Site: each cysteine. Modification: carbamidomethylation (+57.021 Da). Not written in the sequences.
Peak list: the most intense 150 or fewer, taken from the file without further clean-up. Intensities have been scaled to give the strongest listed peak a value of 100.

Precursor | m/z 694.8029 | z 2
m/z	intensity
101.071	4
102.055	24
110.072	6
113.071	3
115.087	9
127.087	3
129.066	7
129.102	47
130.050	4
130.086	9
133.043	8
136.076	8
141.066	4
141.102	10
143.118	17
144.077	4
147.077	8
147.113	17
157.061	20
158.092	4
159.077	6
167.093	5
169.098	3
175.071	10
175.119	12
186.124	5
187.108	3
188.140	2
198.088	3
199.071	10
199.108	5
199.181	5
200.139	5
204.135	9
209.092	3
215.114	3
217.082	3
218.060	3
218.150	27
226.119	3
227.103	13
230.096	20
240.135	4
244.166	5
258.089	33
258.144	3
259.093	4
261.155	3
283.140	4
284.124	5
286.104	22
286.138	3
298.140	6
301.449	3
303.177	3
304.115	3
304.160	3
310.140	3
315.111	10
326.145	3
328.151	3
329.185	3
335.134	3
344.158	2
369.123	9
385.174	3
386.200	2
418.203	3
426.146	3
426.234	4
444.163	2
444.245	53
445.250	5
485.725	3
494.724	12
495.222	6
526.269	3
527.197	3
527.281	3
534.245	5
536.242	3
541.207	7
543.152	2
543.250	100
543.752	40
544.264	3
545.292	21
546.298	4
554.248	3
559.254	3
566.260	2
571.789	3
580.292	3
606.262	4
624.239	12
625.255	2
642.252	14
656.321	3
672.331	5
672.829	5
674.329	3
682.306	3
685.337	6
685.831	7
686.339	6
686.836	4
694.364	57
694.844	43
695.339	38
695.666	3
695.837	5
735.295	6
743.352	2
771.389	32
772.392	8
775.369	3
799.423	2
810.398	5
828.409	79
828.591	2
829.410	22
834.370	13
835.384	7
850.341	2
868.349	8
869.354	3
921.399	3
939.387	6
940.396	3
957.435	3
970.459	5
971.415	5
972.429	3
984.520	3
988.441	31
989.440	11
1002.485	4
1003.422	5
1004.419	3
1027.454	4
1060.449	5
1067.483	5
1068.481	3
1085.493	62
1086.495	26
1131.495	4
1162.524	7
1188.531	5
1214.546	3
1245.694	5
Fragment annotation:
y1: 147.113
y2: 218.150
y4: 444.245
y5: 545.292
y6: 674.329
y7: 771.389
y7++: 386.200
y8: 828.409
y9: 988.441
y9++: 494.724
y10: 1085.493
y10++: 543.250
y11: 1214.546
b2: 175.071
b3: 304.115
y1-H2O: 129.102
y1-NH3: 130.086
y2-H2O: 200.139
y3-H2O: 329.185
y4-H2O: 426.234
y5-H2O: 527.281
y6-H2O: 656.321
y8-H2O: 810.398
y9-NH3: 971.415
y10-H2O: 1067.483
y10-H2O++: 534.245
b2-H2O: 157.061
b3-H2O: 286.104
a2: 147.077
internal SE-H2O: 199.071
internal TP: 199.108
internal EP-H2O: 209.092
internal SE: 217.082
internal CG: 218.060
internal EP: 227.103
internal PC-CO: 230.096
internal PC: 258.089
internal GPE: 284.124
internal PEA: 298.140
internal PET-H2O: 310.140
internal PCG: 315.111
internal PET: 328.151
internal GPET: 385.174
internal PCGPE: 541.207
internal PETPE: 554.248
internal PCGPET: 642.252
immonium E: 102.055
immonium C(cam): 133.043
internal PC M+1: 259.093
y4 M+1: 445.250
y9++ M+1: 495.222
y10++ M+1: 543.752
y5 M+1: 546.298
y7 M+1: 772.392
y8 M+1: 829.410
y9 M+1: 989.440
y10-H2O M+1: 1068.481
y10 M+1: 1086.495
Putative IDs:
- SSEPCGPETPEAK 99%
Modified residues: only the fixed ones
Calculated mass: 1387.5926 Da
Precursor mass error: -0.9 ppm
Cleavages seen: 10 of 12
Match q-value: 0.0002
Stretches of unproven order: P10-E11

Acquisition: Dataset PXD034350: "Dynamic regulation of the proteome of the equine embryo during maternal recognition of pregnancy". The sample was prepared from Equus caballus. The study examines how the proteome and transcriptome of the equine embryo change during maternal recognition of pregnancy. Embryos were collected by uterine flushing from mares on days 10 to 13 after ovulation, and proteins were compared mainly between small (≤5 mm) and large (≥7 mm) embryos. Recorded for this sample: material: embryo (conceptus). The sample was digested using trypsin. MS instrument: Q Exactive HF | fragmentation: HCD.